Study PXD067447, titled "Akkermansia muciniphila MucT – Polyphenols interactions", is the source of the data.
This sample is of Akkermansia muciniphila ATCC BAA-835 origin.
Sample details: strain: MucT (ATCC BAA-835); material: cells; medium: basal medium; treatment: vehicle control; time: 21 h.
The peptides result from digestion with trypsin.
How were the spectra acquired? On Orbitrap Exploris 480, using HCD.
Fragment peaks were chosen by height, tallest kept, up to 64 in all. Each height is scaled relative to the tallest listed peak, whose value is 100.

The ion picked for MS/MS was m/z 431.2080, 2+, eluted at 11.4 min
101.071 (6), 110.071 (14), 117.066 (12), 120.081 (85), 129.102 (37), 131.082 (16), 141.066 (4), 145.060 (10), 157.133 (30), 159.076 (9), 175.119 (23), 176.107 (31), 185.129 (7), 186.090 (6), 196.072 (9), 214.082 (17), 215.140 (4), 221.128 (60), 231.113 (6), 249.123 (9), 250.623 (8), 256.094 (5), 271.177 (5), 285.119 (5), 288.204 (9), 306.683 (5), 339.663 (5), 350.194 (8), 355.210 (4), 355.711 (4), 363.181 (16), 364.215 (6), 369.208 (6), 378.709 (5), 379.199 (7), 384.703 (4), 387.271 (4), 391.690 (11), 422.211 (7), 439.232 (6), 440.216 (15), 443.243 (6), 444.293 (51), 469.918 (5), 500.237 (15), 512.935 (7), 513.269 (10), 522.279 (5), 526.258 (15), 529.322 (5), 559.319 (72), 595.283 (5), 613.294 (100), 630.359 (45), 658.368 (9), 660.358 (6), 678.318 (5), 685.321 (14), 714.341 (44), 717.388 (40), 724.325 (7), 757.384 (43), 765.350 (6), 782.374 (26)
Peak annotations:
- 175.12: y1 +R
- 439.23: y3 +YT
- 526.26: y4 +S
- 613.29: y5 +S
- 714.34: y6 +T
- 249.12: b2 +FT
- 595.28: y5-H2O
- 231.11: b2-H2O
- 221.13: a2
- 120.08: imm(F)
Assignment: FTSSYTR
Probability: 0.99
PTMs: none; Mass error: -1.6 ppm; Intensity explained: 33%; Source protein: NADH-quinone oxidoreductase subunit D (nuoD, B2ULZ0); Position in protein: 173-179; Neutral mass: 860.401 Da; Residues whose order the peaks leave open: Y5-T6
Probably mixed in: ALEKRPFPPGQHGMR/4 at m/z 430.98, with b2 185.13, y3 363.18, y4 500.24, y6 685.32, y7 782.37